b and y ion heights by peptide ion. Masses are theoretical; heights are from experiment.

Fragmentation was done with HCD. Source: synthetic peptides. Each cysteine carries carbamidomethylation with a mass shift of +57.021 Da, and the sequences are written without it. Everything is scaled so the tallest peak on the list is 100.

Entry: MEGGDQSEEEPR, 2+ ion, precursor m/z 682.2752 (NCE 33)
175.119 ... 5 "y_1",
261.090 ... 44 "b_2",
272.172 ... 66 "y_2",
318.112 ... 10 "b_3",
375.133 ... 2 "b_4",
401.214 ... 13 "y_3",
437.699 ... 2 "y_7²⁺",
490.160 ... 6 "b_5",
530.257 ... 18 "y_4",
616.755 ... 4 "y_11²⁺",
618.219 ... 2 "b_6",
659.299 ... 21 "y_5",
705.251 ... 1 "b_7",
746.332 ... 51 "y_6",
874.390 ... 26 "y_7",
963.336 ... 1 "b_9",
989.417 ... 12 "y_8",
1046.438 ... 16 "y_9",
1103.460 ... 100 "y_10",
1232.503 ... 19 "y_11"

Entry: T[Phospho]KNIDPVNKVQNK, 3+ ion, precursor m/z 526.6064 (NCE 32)
147.113 ... 7 "y_1",
195.111 ... 5 "y_3²⁺",
261.156 ... 7 "y_2",
308.692 ... 4 "y_5²⁺",
365.714 ... 9 "y_6²⁺",
375.165 ... 1 "b_6²⁺",
389.214 ... 9 "y_3",
415.248 ... 2 "y_7²⁺",
463.775 ... 100 "y_8²⁺",
488.283 ... 45 "y_4",
521.288 ... 11 "y_9²⁺",
577.830 ... 14 "y_10²⁺",
616.378 ... 12 "y_5",
634.852 ... 35 "y_11²⁺",
698.899 ... 7 "y_12²⁺",
730.421 ... 49 "y_6",
829.489 ... 6 "y_7",
926.542 ... 15 "y_8",
1041.569 ... 7 "y_9"

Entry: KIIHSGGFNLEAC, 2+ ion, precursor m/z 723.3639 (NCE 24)
179.048 ... 63 "y_1",
242.186 ... 2 "b_2",
250.086 ... 68 "y_2",
355.270 ... 9 "b_3",
379.128 ... 11 "y_3",
477.761 ... 10 "b_9²⁺",
492.212 ... 4 "y_4",
492.329 ... 14 "b_4",
534.303 ... 23 "b_10²⁺",
579.361 ... 4 "b_5",
598.825 ... 74 "b_11²⁺",
606.255 ... 3 "y_5",
634.343 ... 100 "b_12²⁺",
636.383 ... 2 "b_6",
693.404 ... 2 "b_7",
840.473 ... 6 "b_8",
867.367 ... 2 "y_8",
954.516 ... 8 "b_9",
1067.600 ... 20 "b_10",
1091.458 ... 8 "y_10",
1196.642 ... 45 "b_11",
1204.542 ... 4 "y_11",
1267.679 ... 28 "b_12",
1317.626 ... 1 "y_12"

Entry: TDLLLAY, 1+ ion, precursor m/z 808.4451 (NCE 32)
182.081 ... 4 "y_1",
217.082 ... 16 "b_2",
253.118 ... 7 "y_2",
330.166 ... 100 "b_3",
366.202 ... 2 "y_3",
443.250 ... 40 "b_4",
556.334 ... 8 "b_5",
627.371 ... 3 "b_6"

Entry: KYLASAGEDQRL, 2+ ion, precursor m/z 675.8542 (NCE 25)
288.203 ... 3 "y_2",
292.166 ... 25 "b_2",
405.250 ... 24 "b_3",
416.262 ... 100 "y_3",
473.733 ... 1 "y_9²⁺",
476.287 ... 26 "b_4",
530.275 ... 2 "y_10²⁺",
531.289 ... 8 "y_4",
563.319 ... 11 "b_5",
610.307 ... 12 "b_11²⁺",
611.807 ... 7 "y_11²⁺",
634.356 ... 16 "b_6",
660.331 ... 4 "y_5",
691.377 ... 3 "b_7",
717.353 ... 36 "y_6",
788.390 ... 22 "y_7",
820.420 ... 4 "b_8",
875.422 ... 44 "y_8",
935.447 ... 42 "b_9",
946.459 ... 47 "y_9",
1059.543 ... 47 "y_10",
1222.606 ... 26 "y_11"

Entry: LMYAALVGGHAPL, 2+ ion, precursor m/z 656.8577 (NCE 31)
132.102 ... 3 "y_1",
229.155 ... 100 "y_2",
300.192 ... 14 "y_3",
408.195 ... 47 "b_3",
437.251 ... 9 "y_4",
479.232 ... 20 "b_4",
494.272 ... 8 "y_5",
542.784 ... 5 "b_11²⁺",
550.269 ... 30 "b_5",
551.294 ... 47 "y_6",
650.362 ... 40 "y_7",
663.353 ... 13 "b_6",
762.422 ... 4 "b_7",
763.446 ... 37 "y_8",
834.483 ... 32 "y_9",
876.465 ... 2 "b_9",
905.520 ... 37 "y_10",
1013.524 ... 6 "b_10",
1084.561 ... 9 "b_11"

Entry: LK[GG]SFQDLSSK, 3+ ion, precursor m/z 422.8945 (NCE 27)
147.113 ... 21 "y_1",
178.618 ... 1 "b_2²⁺",
217.634 ... 4 "y_4²⁺",
234.145 ... 26 "y_2",
295.668 ... 5 "b_4²⁺",
321.177 ... 74 "y_3",
356.229 ... 20 "b_2",
359.698 ... 6 "b_5²⁺",
412.711 ... 2 "y_7²⁺",
417.211 ... 3 "b_6²⁺",
434.261 ... 40 "y_4",
443.261 ... 13 "b_3",
549.288 ... 100 "y_5",
577.296 ... 6 "y_9²⁺",
590.330 ... 26 "b_4",
677.346 ... 21 "y_6",
718.388 ... 6 "b_5",
824.415 ... 3 "y_7",
833.415 ... 19 "b_6",
911.447 ... 9 "y_8"

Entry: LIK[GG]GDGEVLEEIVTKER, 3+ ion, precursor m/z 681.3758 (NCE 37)
175.119 ... 31 "y_1",
227.175 ... 10 "b_2",
267.156 ... 3 "y_4²⁺",
304.162 ... 11 "y_2",
316.690 ... 5 "y_5²⁺",
373.232 ... 5 "y_6²⁺",
432.257 ... 18 "y_3",
437.753 ... 3 "y_7²⁺",
463.751 ... 3 "b_8²⁺",
469.313 ... 19 "b_3",
502.275 ... 3 "y_8²⁺",
533.304 ... 74 "y_4",
558.817 ... 6 "y_9²⁺",
608.351 ... 4 "y_10²⁺",
632.373 ... 100 "y_5",
641.362 ... 3 "b_5",
698.383 ... 2 "b_6",
745.457 ... 59 "y_6",
787.407 ... 13 "y_14²⁺",
827.426 ... 26 "b_7",
874.499 ... 73 "y_7",
908.476 ... 14 "y_15²⁺",
926.494 ... 27 "b_8",
1003.542 ... 86 "y_8",
1039.578 ... 6 "b_9",
1116.626 ... 64 "y_9",
1168.621 ... 2 "b_10",
1215.694 ... 18 "y_10",
1297.663 ... 3 "b_11",
1344.737 ... 3 "y_11",
1401.758 ... 6 "y_12",
1516.785 ... 3 "y_13",
1573.807 ... 7 "y_14"

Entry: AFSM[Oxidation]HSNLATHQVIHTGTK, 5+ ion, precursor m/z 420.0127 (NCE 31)
147.113 ... 86 "y_1",
203.618 ... 3 "y_4²⁺",
219.113 ... 30 "b_2",
248.160 ... 26 "y_2",
272.148 ... 16 "y_5²⁺",
305.182 ... 51 "y_3",
339.139 ... 5 "b_6²⁺",
340.858 ... 19 "y_9³⁺",
374.540 ... 5 "y_10³⁺",
405.185 ... 6 "b_11³⁺",
406.230 ... 100 "y_4",
435.914 ... 5 "y_12³⁺",
510.783 ... 63 "y_9²⁺",
543.289 ... 81 "y_5",
548.625 ... 19 "y_15³⁺",
561.307 ... 44 "y_10²⁺",
596.825 ... 24 "y_11²⁺",
653.367 ... 7 "y_12²⁺",
656.373 ... 45 "y_6",
710.389 ... 8 "y_13²⁺",
753.905 ... 13 "y_14²⁺",
755.441 ... 52 "y_7",
822.434 ... 7 "y_15²⁺",
883.500 ... 48 "y_8"

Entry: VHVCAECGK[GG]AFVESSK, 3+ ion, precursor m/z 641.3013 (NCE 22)
147.113 ... 5 "y_1",
234.145 ... 3 "y_2",
237.135 ... 38 "b_2",
321.177 ... 8 "y_3",
336.203 ... 14 "b_3",
450.219 ... 11 "y_4",
496.234 ... 5 "b_4",
505.269 ... 8 "y_8²⁺",
533.780 ... 5 "y_9²⁺",
549.288 ... 11 "y_5",
567.271 ... 7 "b_5",
578.255 ... 35 "b_9²⁺",
613.774 ... 29 "b_10²⁺",
678.317 ... 5 "y_11²⁺",
687.308 ... 11 "b_11²⁺",
696.356 ... 41 "y_6",
713.835 ... 10 "y_12²⁺",
736.842 ... 8 "b_12²⁺",
767.393 ... 46 "y_7",
793.851 ... 25 "y_13²⁺",
801.364 ... 8 "b_13²⁺",
843.385 ... 100 "y_14²⁺",
856.344 ... 11 "b_7",
913.365 ... 6 "b_8",
1009.531 ... 5 "y_8",
1066.553 ... 6 "y_9"

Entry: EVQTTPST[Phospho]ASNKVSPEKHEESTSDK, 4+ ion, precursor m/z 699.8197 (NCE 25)
229.118 ... 6 "b_2",
357.177 ... 6 "b_3",
458.225 ... 2 "b_4",
466.701 ... 3 "y_8²⁺",
530.749 ... 2 "y_9²⁺",
559.272 ... 2 "b_5",
643.797 ... 2 "y_11²⁺",
687.313 ... 3 "y_12²⁺",
736.847 ... 2 "y_13²⁺",
746.669 ... 100 "y_20³⁺",
780.351 ... 34 "y_21³⁺",
814.034 ... 44 "y_22³⁺",
856.720 ... 8 "y_23³⁺",
901.432 ... 2 "y_16²⁺",
936.950 ... 2 "y_17²⁺",
1119.500 ... 2 "y_20²⁺"